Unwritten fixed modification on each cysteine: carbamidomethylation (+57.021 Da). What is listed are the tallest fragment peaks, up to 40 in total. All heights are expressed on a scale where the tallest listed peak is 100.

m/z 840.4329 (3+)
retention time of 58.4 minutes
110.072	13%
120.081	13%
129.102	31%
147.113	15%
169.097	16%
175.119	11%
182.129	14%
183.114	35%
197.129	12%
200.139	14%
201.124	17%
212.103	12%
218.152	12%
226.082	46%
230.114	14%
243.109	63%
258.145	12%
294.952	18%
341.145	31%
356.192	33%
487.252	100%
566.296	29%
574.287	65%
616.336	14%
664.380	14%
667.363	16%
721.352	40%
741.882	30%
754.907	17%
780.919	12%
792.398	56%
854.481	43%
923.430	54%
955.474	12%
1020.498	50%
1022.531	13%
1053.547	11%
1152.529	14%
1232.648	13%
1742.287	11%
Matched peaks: 147.113 y(1), 487.252 y(4), 574.287 y(5), 721.352 y(6), 923.430 y(8), 1152.529 y(10), 356.192 b(3), 1053.547 b(9), 129.102 y(1)-H2O, 258.145 y(2)-H2O, 566.296 b(5)-NH3, 664.380 b(6)-H2O, 200.139 a(2), 183.114 int SL-H2O, 201.124 int SL, 212.103 int PN, 230.114 int TQ, 243.109 int QN, 341.145 int PNE, 110.072 Imm-H, 120.081 Imm-F
Proposed peptide: QVQNLVFHSLTVTQMAFSPNEK via the M+1 peak
Confidence: strong, 90%
Mods: none
Molecular formula: C112H176N30O34S
Calculated mass: 2517.2686 Da
Explained intensity: 60%
Bonds covered: 8 of 21
Source protein: Elongator complex protein 2 (ELP2, Q6IA86)
Precursor neutral mass: 2518.277 Da (M+1 peak)
Residues the ladder does not order: Q1-Q3, N4-S9, L10-V12, T13-Q14, M15-A16, P19-E21

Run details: The analysed material came from Homo sapiens. Peptides were produced with trypsin as the protease. The fragments were produced by HCD.